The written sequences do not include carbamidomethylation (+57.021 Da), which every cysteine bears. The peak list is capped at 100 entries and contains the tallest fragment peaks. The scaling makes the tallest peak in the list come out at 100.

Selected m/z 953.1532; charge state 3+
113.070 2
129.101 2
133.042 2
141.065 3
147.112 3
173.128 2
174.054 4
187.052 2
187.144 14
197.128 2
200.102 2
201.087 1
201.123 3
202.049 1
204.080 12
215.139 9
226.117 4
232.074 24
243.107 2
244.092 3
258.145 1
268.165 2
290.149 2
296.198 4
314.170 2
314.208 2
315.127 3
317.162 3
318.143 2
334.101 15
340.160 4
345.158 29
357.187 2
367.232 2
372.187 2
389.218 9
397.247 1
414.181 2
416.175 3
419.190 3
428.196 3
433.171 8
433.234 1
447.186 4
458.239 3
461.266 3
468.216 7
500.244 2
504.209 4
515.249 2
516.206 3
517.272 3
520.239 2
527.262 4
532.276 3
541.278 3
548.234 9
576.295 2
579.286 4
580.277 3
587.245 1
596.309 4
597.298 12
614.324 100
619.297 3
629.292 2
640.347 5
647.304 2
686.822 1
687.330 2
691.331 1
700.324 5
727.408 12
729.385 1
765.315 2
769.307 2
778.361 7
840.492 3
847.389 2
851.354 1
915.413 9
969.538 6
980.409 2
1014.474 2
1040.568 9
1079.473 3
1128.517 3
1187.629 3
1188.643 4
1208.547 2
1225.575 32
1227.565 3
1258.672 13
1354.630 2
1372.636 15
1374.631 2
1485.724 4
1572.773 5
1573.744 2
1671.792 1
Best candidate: CAILTVLTAQDVSIFPNVHSDDSQVK
Certainty: near certain
Lower-ranked matches: nothing close
Molecular formula: C124H201N33O42S | Theoretical neutral mass: 2856.4328 Da | Mass error: +1.8 ppm | Share of listed intensity explained: 35% | Cleavages seen: 16 of 25 | Order not fixed by the main ion series: C1-A2, T5-D11, S23-V25
Explained peaks: y1-18 (129.10), a1 (133.04), y1 (147.11), a2 (204.08), b2 (232.07), int(LTV) (314.21), int(AQD) (315.13), a3 (317.16), b3 (345.16), int(TAQD) (416.18), b4 (458.24), y4 (461.27), b5-18 (541.28), y5 (576.30), b6-18 (640.35), y12^2+ (686.82), y12^2+ iso1 (687.33), y6 (691.33), y7 (778.36), y8 (915.41), y9 (1014.47), b19^2+ (1040.57), y10 (1128.52), y11-17 (1208.55), y11 (1225.58), y12-18 (1354.63), y12 (1372.64), y13 (1485.72), y14 (1572.77), y15 (1671.79)

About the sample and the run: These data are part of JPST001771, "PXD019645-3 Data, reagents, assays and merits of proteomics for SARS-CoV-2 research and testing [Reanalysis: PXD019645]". Sample conditions: material: cells. The peptides result from digestion with trypsin. The instrument was Orbitrap Fusion Lumos.